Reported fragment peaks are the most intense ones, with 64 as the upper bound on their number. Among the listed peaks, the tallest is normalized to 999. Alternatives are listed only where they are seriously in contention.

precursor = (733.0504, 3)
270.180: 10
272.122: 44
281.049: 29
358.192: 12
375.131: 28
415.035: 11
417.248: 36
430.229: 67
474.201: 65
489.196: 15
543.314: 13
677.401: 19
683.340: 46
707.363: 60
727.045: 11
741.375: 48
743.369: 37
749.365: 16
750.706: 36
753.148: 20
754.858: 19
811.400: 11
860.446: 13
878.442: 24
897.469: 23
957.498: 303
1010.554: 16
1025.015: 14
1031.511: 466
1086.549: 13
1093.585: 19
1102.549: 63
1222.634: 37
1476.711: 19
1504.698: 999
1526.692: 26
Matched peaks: 358.192 is y8-NH3^2 | 727.045 is precursor-H2O^3 | 860.446 is y10 | 897.469 is b10 | 957.498 is y11 | 1010.554 is b11 | 1086.549 is y12 | 1093.585 is b12-H2O | 1222.634 is b13-H2O
Potential peptides:
  VAEGEIGGLALTEPGAGSDAAAIK, probability 60%
  another sequence or form, probability 40%

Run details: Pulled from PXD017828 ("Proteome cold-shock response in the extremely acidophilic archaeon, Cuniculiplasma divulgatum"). The sample originates from Cuniculiplasma divulgatum. Sample details: strain: S5 (JCM 30642T); material: cells; medium: modified DSMZ medium 88. For digestion, trypsin was used.